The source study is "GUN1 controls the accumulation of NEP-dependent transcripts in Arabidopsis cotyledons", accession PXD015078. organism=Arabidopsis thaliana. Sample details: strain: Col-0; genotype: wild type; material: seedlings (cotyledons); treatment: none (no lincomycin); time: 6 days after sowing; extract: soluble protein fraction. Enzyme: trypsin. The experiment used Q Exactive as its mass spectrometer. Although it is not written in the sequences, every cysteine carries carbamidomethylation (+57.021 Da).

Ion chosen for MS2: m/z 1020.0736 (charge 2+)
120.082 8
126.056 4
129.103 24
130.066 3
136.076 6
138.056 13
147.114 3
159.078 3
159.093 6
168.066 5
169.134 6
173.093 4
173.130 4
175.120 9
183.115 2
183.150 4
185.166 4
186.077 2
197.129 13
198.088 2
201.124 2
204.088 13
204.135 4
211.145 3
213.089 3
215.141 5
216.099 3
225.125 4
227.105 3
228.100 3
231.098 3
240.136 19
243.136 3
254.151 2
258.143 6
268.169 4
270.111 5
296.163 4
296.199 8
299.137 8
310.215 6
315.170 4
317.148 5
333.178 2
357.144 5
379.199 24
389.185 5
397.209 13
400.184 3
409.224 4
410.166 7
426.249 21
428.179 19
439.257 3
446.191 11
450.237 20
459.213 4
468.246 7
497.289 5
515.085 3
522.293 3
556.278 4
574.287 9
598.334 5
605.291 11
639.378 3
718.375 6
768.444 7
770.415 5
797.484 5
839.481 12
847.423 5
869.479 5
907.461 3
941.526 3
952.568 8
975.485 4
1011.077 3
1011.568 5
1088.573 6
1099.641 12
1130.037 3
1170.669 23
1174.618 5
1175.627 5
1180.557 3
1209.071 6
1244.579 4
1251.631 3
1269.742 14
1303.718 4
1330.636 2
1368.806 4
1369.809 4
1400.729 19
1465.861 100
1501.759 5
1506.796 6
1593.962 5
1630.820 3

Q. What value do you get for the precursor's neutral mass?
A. Taking the proton mass 1.00728 off the m/z and then multiplying by 2 gives 2038.133 Da.

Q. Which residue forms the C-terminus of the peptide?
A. Residue: arginine (R).

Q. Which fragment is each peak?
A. 175.120 y1 +R | 426.249 y4 +PPG | 497.289 y5 +A | 598.334 y6 +T | 768.444 y8 +GL | 839.481 y9 +A | 952.568 y10 +I | 1099.641 y11 +F | 1170.669 y12 +A | 1269.742 y13 +V | 1368.806 y14 +V | 1465.861 y15 +P | 1593.962 y16 +K | 797.484 y16^2 | 159.078 b2 +AS | 216.099 b3 +G | 317.148 b4 +T | 446.191 b5 +E | 574.287 b6 +K | 770.415 b8 +PV | 869.479 b9 +V | 409.224 y4-NH3 | 198.088 b3-H2O | 299.137 b4-H2O | 428.179 b5-H2O | 556.278 b6-H2O | 1011.077 precursor-H2O^2 | 1011.568 precursor-NH3^2 | 169.134 int. PV-CO | 173.093 int. TA | 197.129 int. PV | 213.089 int. TE-H2O | 215.141 int. LT | 231.098 int. TE | 296.199 int. PVV | 120.082 imm(F) | 1369.809 y14 M+1

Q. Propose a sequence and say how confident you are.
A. ASGTEKPVVAFIAGLTAPPGR (high)

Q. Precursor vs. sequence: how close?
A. The computed m/z is 1020.0678; the error is therefore +5.6 ppm.

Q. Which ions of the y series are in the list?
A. y1, y4, y5, y6, y8, y9, y10, y11, y12, y13, y14, y15 and y16.

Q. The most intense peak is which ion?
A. At m/z 1465.861 the ion is y15, which denotes the last 15 residues (PVVAFIAGLTAPPGR), charge 1+.